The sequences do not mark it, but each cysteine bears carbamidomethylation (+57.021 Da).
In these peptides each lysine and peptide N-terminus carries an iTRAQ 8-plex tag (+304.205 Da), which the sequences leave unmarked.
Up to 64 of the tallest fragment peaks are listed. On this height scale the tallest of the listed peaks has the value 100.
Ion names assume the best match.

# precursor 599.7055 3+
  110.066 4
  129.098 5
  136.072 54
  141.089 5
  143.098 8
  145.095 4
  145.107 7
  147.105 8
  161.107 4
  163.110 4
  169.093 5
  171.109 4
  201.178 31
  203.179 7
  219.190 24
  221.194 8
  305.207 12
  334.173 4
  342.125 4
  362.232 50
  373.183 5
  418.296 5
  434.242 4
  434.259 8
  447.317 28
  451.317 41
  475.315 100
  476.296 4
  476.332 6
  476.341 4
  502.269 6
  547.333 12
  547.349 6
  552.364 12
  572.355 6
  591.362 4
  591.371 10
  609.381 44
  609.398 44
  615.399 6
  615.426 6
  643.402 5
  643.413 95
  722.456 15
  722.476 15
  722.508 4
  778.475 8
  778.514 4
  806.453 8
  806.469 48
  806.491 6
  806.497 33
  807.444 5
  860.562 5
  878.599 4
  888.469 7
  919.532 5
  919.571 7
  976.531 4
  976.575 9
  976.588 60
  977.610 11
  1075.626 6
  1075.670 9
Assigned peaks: 451.317: y1; 552.364: y2; 609.381: y3; 722.476: y4; 362.232: b1; 475.315: b2; 643.413: b4; 806.469: b5; 919.571: b6; 976.575: b7; 1075.626: b8; 591.371: y3-H2O; 860.562: y6-H2O; 447.317: a2; 778.475: a5; 334.173: int. YLG
Putative IDs:
  GIPAYLGVLGTK, firm, 99%
Molecular formula: C70[13C]14H141N19[15N]2O21
Theoretical neutral mass: 1796.1021 Da
Bonds covered: 10 of 11
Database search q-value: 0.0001
Residues the ladder does not order: P3-A4

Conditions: Sample: Arachis hypogaea. Digestion: trypsin. MS/MS acquired on TripleTOF 5600.